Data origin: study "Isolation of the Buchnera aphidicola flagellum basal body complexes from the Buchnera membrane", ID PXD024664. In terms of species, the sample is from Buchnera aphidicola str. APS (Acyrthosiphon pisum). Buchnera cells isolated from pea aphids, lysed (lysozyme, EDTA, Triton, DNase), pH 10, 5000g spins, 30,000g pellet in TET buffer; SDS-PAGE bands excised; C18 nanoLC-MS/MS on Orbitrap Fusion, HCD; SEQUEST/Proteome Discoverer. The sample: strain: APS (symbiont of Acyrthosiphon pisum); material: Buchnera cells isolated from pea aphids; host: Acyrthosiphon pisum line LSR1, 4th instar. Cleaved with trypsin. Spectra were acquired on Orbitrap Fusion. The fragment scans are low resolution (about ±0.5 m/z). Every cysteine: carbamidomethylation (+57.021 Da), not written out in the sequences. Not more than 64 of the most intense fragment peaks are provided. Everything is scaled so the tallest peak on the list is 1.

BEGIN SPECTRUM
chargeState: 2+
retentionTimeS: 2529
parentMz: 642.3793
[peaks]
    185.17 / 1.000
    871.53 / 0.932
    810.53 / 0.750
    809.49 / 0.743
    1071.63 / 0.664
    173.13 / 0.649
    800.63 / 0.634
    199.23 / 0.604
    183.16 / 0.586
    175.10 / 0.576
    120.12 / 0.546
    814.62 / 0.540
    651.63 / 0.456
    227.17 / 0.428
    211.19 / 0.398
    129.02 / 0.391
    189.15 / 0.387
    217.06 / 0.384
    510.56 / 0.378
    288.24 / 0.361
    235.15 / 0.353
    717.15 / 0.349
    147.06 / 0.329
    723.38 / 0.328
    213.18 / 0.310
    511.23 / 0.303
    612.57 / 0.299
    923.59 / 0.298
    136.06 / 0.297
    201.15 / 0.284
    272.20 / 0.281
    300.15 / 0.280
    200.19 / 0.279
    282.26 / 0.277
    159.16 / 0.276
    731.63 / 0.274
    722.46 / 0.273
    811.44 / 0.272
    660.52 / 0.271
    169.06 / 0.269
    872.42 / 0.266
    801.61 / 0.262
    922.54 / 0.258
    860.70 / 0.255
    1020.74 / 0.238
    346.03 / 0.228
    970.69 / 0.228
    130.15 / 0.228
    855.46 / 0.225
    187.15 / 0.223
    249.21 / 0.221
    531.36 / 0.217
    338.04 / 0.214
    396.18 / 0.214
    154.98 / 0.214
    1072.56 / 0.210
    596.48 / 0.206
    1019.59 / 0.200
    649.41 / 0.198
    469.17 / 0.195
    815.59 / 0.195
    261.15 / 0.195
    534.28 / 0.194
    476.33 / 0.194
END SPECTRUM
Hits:
  IVSIGPMLQGLR | firm
Chemical formula: C57H102N16O15S
Calculated monoisotopic mass: 1282.7431 Da
Explained intensity: 27%
From protein: Phosphate acetyltransferase (pta, P57273)
Location: 670-681
Measured neutral mass: 1282.744 Da
Peak annotations:
m/z 175.10: y(1)
m/z 185.17: a(2)
m/z 213.18: b(2)
m/z 272.20: a(3)
m/z 282.26: b(3)-18
m/z 288.24: y(2)
m/z 300.15: b(3)
m/z 814.62: y(7)
m/z 815.59: y(7) isotope
m/z 871.53: y(8)
m/z 872.42: y(8) isotope
m/z 922.54: b(9)-17
m/z 1071.63: y(10)
m/z 1072.56: y(10) isotope